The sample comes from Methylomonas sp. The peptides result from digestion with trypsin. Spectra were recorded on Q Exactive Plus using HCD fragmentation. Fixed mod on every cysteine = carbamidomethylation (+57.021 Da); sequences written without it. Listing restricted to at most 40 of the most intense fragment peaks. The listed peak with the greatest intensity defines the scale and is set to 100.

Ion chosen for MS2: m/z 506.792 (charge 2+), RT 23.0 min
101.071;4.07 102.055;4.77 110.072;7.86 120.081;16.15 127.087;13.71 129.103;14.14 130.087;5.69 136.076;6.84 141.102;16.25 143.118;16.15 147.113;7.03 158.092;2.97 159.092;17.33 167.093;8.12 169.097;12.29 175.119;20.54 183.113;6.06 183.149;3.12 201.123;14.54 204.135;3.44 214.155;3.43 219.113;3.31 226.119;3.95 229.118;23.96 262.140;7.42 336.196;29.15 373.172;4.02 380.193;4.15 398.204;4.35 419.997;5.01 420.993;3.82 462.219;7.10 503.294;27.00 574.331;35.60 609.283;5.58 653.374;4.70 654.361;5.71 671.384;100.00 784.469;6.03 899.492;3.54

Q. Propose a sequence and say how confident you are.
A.
- LDIPAGTAVR | 0.99

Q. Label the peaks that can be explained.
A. 141.102 (internal-PA-CO), 158.092 (y1-NH3), 169.097 (internal-PA), 175.119 (y1), 201.123 (a2), 226.119 (internal-PAG), 229.118 (b2), 336.196 (y7^2+), 398.204 (internal-PAGTA), 503.294 (y5), 574.331 (y6), 653.374 (y7-H2O), 654.361 (y7-NH3), 671.384 (y7), 784.469 (y8), 899.492 (y9)

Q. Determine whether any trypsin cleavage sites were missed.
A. None were missed.